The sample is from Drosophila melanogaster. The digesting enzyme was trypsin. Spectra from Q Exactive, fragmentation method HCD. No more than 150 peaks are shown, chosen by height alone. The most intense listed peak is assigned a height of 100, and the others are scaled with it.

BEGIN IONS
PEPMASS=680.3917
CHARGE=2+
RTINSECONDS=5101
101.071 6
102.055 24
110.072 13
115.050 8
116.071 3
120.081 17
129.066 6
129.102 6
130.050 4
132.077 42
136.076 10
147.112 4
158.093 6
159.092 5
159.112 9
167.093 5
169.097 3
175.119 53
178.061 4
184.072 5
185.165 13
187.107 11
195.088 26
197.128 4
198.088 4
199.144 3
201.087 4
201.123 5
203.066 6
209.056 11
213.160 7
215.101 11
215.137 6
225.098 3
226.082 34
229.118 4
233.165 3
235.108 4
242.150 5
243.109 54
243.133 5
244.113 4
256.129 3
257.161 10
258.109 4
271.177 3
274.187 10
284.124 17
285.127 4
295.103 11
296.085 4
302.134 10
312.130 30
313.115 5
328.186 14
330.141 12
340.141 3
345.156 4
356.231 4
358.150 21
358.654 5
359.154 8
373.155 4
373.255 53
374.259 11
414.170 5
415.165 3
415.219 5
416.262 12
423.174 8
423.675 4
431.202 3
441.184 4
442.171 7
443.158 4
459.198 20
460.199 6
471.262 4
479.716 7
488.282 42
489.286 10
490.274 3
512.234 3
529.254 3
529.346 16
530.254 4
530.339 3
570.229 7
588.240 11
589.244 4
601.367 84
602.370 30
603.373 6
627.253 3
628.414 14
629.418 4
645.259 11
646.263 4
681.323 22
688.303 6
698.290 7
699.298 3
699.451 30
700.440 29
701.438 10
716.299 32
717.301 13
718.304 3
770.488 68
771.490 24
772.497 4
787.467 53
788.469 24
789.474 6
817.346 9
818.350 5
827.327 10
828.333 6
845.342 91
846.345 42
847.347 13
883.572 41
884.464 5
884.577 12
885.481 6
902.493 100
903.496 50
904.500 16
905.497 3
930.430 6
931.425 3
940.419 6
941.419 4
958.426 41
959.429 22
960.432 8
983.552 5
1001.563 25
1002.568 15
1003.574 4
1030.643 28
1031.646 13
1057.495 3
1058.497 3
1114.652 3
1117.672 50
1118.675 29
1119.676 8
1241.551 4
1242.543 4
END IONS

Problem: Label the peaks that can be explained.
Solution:
175.119 → y1 +R
416.262 → y4 +GAI
529.346 → y5 +I
628.414 → y6 +V
699.451 → y7 +A
770.488 → y8 +A
883.572 → y9 +I
1030.643 → y10 +F
1117.672 → y11 +S
243.109 → b2 +NQ
330.141 → b3 +S
158.093 → y1-17
271.177 → y2-17
225.098 → b2-18
226.082 → b2-17
312.130 → b3-18
313.115 → b3-17
459.198 → b4-18
242.150 → AAV internal
101.071 → immonium Q
120.081 → immonium F
244.113 → b2 13C
460.199 → b4-18 13C
629.418 → y6 13C
771.490 → y8 13C
772.497 → y8 13C2
884.577 → y9 13C
1031.646 → y10 13C
1118.675 → y11 13C
1119.676 → y11 13C2

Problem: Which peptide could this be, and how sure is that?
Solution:
1) NQSFIAAVIGAIR (confidence 0.99)